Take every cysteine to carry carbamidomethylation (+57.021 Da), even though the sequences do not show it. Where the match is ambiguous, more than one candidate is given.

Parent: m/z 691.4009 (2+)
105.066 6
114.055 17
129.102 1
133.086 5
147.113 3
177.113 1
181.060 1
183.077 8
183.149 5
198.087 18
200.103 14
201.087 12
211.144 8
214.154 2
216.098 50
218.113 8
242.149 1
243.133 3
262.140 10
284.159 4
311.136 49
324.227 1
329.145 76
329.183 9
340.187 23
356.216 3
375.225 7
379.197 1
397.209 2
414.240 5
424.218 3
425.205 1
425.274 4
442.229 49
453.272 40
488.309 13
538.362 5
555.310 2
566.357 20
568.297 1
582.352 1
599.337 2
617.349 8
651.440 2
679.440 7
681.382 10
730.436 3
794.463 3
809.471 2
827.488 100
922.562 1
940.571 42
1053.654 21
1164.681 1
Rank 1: (ac)-ASQLLPLELIDK [0.99]
Modifications: acetylation on the N-terminus
Error: +0.6 ppm
Backbone bonds with an ion: 11 of 11
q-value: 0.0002
Organism: Verticillium dahliae
Observed mass: 1380.787 Da
Annotated peaks: y1 at 147.113 | y2 at 262.140 | y3 at 375.225 | y4 at 488.309 | y5 at 617.349 | y6 at 730.436 | y7 at 827.488 | y8 at 940.571 | y9 at 1053.654 | b1 at 114.055 | b2 at 201.087 | b3 at 329.145 | b4 at 442.229 | b5 at 555.310 | y1-H2O at 129.102 | y5-H2O at 599.337 | y7-H2O at 809.471 | y8-H2O at 922.562 | y10-NH3 at 1164.681 | y10-H2O++ at 582.352 | b2-H2O at 183.077 | b3-H2O at 311.136 | b4-H2O at 424.218 | b4-NH3 at 425.205 | LP-CO internal at 183.149 | SQ-H2O internal at 198.087 | LP internal at 211.144 | QL-CO internal at 214.154 | SQ internal at 216.098 | QL internal at 242.149 | LE internal at 243.133 | LLP internal at 324.227 | SQL internal at 329.183 | PLE internal at 340.187 | LEL internal at 356.216 | LPLE internal at 453.272 | PLELI internal at 566.357 | PLELID internal at 681.382

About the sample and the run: Taxonomy: Verticillium dahliae JR2. Conditions of this sample: strain: JR2; material: mycelium; medium: simulated xylem medium; time: 2 days; extract: GFP pull-down eluate. The protease used was trypsin. The mass spectrometer used for acquisition was Q Exactive HF. Note that fragments of known charge are reported as if singly charged.